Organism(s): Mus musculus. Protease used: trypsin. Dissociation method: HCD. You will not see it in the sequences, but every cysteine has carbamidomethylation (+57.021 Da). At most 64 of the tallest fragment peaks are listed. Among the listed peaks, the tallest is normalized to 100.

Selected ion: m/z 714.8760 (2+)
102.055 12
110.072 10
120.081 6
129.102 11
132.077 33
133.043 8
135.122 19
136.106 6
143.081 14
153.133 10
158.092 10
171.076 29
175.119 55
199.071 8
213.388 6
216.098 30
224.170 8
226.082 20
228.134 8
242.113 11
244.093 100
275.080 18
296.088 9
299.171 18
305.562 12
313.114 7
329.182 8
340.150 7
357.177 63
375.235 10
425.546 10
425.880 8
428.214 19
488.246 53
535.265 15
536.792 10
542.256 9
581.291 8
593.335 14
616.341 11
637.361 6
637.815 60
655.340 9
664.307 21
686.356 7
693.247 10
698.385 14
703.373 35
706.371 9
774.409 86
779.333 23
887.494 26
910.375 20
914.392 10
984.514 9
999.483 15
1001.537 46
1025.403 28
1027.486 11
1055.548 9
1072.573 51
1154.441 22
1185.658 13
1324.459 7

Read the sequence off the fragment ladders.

For the precursor at m/z 714.8760 in charge state 2+, the neutral mass is 1427.737 Da.

y ions: C-terminus first, starting mass water plus a proton (19.018):
y1 175.119: +156.101 = R
y? 488.246: +313.127 = a gap of unknown composition
y? 616.341: +128.095 = K
y? 703.373: +87.032 = S
y? 774.409: +71.036 = A
y? 887.494: +113.085 = L/I
y? 1001.537: +114.043 = N
y? 1072.573: +71.036 = A
y? 1185.658: +113.085 = L/I
What remains between the final y ion and the whole peptide (MH+)? 243.09 = maybe D + Q, or E + N, or G + W; order not shown

b-ion ladder, read starting at the N-terminus, from a single proton (1.007):
b2 244.093: +243.086 = maybe D + Q, or E + N, or G + W; order not shown
b3 357.177: +113.084 = L/I
b4 428.214: +71.037 = A
b5 542.256: +114.042 = N
b6 655.340: +113.084 = L/I

These singly charged ions give only part of the sequence: [gap 243.086]LANLASK[gap 313.127]R. Leu and Ile weigh the same, so both are written L.

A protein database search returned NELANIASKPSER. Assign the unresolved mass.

NE weighs 243.086, for the gap of 243.086.
PSE weighs 313.127, for the gap of 313.127.
Whole peptide: calculated 1427.737 Da, measured 1427.737.

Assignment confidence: 0.99
Peaks accounted for:
  102.055 immonium E
  158.092 y1-NH3
  175.119 y1
  216.098 a2
  226.082 b2-H2O
  228.134 internal-NI
  244.093 b2
  299.171 internal-LAN
  329.182 a3
  340.150 b3-NH3
  357.177 b3
  428.214 b4
  488.246 y4
  536.792 y10++
  542.256 b5
  593.335 y11++
  616.341 y5
  655.340 b6
  703.373 y6
  774.409 y7
  887.494 y8
  984.514 y9-NH3
  1001.537 y9
  1055.548 y10-NH3
  1072.573 y10
  1185.658 y11